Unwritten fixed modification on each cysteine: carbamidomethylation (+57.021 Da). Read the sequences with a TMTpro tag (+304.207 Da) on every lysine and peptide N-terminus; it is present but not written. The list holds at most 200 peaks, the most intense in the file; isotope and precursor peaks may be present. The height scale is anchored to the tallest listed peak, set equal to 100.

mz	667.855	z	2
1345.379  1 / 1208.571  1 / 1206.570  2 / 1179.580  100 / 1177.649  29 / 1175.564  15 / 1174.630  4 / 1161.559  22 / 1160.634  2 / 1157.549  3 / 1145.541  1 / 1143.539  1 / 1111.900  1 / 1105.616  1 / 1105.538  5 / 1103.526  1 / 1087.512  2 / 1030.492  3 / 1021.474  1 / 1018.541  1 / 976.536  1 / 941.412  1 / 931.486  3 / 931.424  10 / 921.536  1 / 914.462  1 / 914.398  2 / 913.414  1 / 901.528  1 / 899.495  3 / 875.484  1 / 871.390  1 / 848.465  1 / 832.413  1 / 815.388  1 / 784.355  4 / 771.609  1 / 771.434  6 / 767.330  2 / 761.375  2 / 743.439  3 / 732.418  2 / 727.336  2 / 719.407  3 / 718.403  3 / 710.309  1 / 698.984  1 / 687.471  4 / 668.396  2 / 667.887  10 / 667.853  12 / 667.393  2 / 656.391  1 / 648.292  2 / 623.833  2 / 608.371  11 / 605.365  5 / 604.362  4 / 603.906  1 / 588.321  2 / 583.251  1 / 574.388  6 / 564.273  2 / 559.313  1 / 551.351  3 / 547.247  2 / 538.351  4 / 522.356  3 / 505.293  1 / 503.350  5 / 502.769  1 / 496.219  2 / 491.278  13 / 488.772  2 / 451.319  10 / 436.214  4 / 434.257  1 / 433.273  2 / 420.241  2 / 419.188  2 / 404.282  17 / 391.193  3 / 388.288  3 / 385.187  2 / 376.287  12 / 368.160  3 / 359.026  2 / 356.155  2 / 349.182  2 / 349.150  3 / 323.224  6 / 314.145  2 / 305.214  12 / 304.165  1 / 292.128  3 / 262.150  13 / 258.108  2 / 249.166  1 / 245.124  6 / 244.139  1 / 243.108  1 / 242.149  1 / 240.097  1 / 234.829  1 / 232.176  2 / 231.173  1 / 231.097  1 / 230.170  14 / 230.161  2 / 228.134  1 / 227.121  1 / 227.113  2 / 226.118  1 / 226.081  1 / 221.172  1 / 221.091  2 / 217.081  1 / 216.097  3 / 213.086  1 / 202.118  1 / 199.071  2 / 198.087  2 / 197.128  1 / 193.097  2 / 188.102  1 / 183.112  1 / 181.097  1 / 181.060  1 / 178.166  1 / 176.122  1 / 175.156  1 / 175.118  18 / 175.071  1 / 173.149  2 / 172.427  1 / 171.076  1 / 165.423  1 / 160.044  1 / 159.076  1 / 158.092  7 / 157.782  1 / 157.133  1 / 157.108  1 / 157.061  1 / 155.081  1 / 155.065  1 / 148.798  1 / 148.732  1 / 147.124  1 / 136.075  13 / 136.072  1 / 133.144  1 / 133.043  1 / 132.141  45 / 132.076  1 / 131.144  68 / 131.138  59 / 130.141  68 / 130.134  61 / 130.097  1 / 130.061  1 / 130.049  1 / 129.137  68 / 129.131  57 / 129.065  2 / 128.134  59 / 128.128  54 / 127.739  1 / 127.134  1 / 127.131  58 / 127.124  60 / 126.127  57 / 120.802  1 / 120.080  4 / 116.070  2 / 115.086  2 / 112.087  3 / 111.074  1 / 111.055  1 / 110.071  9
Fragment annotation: 112.087 imm(R-17), 120.080 imm(F), 126.127 tag reporter, 127.124 tag reporter, 127.131 tag reporter, 127.134 tag reporter, 128.128 tag reporter, 128.134 tag reporter, 129.131 tag reporter, 129.137 tag reporter, 130.134 tag reporter, 130.141 tag reporter, 131.138 tag reporter, 131.144 tag reporter, 132.141 tag reporter, 133.144 tag reporter, 136.075 imm(Y), 157.108 y1-18, 158.092 y1-17, 175.118 y1, 176.122 y1 isotope, 244.139 y2-18, 245.124 y2-17, 262.150 y2, 305.214 cleaved tag, 349.150 internal-GYQ, 349.182 y3, 368.160 internal-FGY, 376.287 a1, 404.282 b1, 419.188 y4-17, 436.214 y4, 496.219 internal-FGYQ, 547.247 y5-17, 551.351 b2, 564.273 y5, 608.371 b3, 667.853 precursor(2+), 710.309 y6-17, 727.336 y6, 743.439 a4, 767.330 y7-17, 771.434 b4, 784.355 y7, 899.495 b5, 913.414 y8-18, 914.398 y8-17, 931.424 y8
Possible sequences:
  VFGYQSSSR: 0.99
Modifications: only the fixed ones
Calculated mass: 1333.6951 Da
Intensity explained: 68%
Precursor neutral mass: 1333.695 Da
Cleavage: one end was not made by the enzyme
Order not fixed by the main ion series: none

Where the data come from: Sample origin: Mus musculus. Recorded for this sample: material: chondrocytes; extract: total protein (unenriched); fraction: 12. Proteins were proteolysed with trypsin. Instrument for these spectra: Orbitrap Fusion Lumos.